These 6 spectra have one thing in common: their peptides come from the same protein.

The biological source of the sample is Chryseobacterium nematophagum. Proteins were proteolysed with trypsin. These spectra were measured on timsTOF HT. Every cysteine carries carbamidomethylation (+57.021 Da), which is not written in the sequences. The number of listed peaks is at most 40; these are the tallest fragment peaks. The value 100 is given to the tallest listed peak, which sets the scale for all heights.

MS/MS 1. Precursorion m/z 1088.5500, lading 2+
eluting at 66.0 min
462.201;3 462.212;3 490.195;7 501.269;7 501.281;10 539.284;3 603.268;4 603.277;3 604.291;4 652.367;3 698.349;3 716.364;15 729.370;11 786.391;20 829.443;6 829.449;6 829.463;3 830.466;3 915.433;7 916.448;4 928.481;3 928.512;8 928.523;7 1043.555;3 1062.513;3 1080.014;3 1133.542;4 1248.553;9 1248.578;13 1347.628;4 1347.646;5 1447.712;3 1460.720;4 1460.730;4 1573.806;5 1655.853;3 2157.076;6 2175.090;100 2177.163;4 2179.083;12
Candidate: M(+15.99)ADGVLLLVDAFEGPMPQTR, 99%
Ions assigned:
501.281 → y4
729.370 → y6
786.391 → y7
915.433 → y8
1062.513 → y9
1133.542 → y10
1248.578 → y11
1347.628 → y12
1460.720 → y13
1573.806 → y14
490.195 → b5
603.277 → b6
716.364 → b7
829.449 → b8
928.512 → b9
1043.555 → b10
1447.712 → b14
539.284 → b6-64
652.367 → b7-64
698.349 → b7-18
462.201 → a5
1080.014 → parent-17^2

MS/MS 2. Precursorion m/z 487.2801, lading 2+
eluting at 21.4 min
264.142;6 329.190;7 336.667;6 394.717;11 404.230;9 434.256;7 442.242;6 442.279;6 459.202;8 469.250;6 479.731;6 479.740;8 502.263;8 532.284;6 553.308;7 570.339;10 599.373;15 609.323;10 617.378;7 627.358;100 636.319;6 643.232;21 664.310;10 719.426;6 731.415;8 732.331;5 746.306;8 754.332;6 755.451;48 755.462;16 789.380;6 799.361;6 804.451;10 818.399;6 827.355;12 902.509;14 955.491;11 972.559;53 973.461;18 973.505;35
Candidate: AFKGQIPGR, 90%
Ions assigned:
329.190 → y3
442.279 → y4
570.339 → y5
627.358 → y6
755.451 → y7
902.509 → y8
404.230 → b4
532.284 → b5
553.308 → y5-17

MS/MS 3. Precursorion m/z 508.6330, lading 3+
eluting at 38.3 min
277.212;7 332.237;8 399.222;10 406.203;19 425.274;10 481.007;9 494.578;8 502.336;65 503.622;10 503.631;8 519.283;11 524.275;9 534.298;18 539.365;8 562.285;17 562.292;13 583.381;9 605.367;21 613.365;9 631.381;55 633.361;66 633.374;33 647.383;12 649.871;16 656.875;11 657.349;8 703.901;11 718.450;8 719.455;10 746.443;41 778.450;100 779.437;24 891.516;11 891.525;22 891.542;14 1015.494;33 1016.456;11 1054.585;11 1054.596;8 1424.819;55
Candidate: VKELYIFEGLGKK, 99%
Ions assigned:
502.336 → y5
631.381 → y6
778.450 → y7
891.525 → y8
1054.596 → y9
1424.819 → y12
633.361 → b5
746.443 → b6
613.365 → y6-18
519.283 → y9-17^2
703.901 → y12-18^2
605.367 → a5
718.450 → a6
534.298 → internal-KELY

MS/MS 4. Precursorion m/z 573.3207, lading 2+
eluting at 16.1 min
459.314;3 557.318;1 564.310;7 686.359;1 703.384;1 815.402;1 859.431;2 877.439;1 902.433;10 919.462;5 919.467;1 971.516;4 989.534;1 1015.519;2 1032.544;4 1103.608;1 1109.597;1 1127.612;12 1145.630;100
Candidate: LLSEEDRKR, 99%
Ions assigned:
459.314 → y3
703.384 → y5
919.462 → y7
1032.544 → y8
971.516 → b8
557.318 → y4-17
686.359 → y5-17
815.402 → y6-17
902.433 → y7-17
1015.519 → y8-17
564.310 → parent-18^2
1145.630 → parent

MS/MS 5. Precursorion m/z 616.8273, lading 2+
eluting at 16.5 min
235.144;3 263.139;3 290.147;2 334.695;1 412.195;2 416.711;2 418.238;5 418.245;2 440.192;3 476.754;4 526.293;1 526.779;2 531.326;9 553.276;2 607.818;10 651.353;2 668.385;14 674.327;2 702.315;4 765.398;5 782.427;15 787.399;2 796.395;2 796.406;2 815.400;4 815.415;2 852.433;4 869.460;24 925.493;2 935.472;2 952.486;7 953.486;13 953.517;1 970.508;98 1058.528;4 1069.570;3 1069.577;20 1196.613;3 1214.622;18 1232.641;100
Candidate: YVTSNHLKDR, 99%
Ions assigned:
290.147 → y2
418.238 → y3
531.326 → y4
668.385 → y5
334.695 → y5^2
782.427 → y6
869.460 → y7
970.508 → y8
1069.577 → y9
263.139 → b2
702.315 → b6
815.400 → b7
1058.528 → b9
651.353 → y5-17
765.398 → y6-17
852.433 → y7-17
953.486 → y8-17
476.754 → y8-18^2
526.779 → y9-17^2
925.493 → b8-18
235.144 → a2
674.327 → a6
607.818 → parent-18^2
1232.641 → parent
440.192 → internal-TSNH

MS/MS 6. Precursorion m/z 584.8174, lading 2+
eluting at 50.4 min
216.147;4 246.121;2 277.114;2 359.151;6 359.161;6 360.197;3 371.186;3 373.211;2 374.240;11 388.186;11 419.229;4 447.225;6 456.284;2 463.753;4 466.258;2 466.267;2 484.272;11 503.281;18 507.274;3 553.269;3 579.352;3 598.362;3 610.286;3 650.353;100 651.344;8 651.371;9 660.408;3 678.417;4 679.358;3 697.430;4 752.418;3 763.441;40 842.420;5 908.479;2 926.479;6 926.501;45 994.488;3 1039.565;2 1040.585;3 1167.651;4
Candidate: ELYIFEGLGK, 99%
Ions assigned:
374.240 → y4
503.281 → y5
650.353 → y6
763.441 → y7
926.501 → y8
463.753 → y8^2
373.211 → y7-18^2
908.479 → y8-18
388.186 → b3-18
447.225 → internal-IFEG
553.269 → internal-YIFE

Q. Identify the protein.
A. Large ribosomal subunit assembly factor BipA (typA, A0A3M7TIZ1).

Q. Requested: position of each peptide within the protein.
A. MADGVLLLVDAFEGPMPQTR (90-109), VKELYIFEGLGKK (248-260), ELYIFEGLGK (250-259), YVTSNHLKDR (322-331), AFKGQIPGR (470-478), LLSEEDRKR (586-594).

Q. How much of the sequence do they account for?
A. Sequence coverage is 10% (61 of 600 residues).